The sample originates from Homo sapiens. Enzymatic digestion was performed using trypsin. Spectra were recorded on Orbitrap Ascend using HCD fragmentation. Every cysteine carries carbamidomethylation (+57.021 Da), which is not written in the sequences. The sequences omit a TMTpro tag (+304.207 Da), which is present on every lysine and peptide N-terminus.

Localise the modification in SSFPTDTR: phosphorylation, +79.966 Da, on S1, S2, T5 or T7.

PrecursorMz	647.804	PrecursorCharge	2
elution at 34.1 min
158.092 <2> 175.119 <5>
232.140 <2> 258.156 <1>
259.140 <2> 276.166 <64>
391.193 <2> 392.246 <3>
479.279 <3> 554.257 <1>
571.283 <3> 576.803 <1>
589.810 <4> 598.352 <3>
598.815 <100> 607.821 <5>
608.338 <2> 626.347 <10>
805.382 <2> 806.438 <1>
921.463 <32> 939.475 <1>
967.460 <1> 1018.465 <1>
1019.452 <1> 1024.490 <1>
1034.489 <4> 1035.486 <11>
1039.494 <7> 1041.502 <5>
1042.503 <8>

The residue carrying it is T5: SSFPT[Phospho]DTR. Fits T5, not T7: y(2) at 276.166 and y(3) at 391.193. T5 fits b(2) at 479.279 and b(3) at 626.347; the alternative, S2, fails to. There is a fit between b(1) at 392.246, b(2) at 479.279 and b(3) at 626.347 and T5, and none between b(1) at 392.246, b(2) at 479.279 and b(3) at 626.347 and S1.

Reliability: 0.99
Annotation: 158.092 y(1)-NH3; 175.119 y(1); 258.156 y(2)-H2O; 259.140 y(2)-NH3; 276.166 y(2); 391.193 y(3); 392.246 b(1); 479.279 b(2); 571.283 y(5)-H3PO4; 598.352 a(3); 598.815 parent-H3PO4^2; 608.338 b(3)-H2O; 626.347 b(3); 805.382 y(7)-H3PO4; 806.438 b(5)-H3PO4; 921.463 b(6)-H3PO4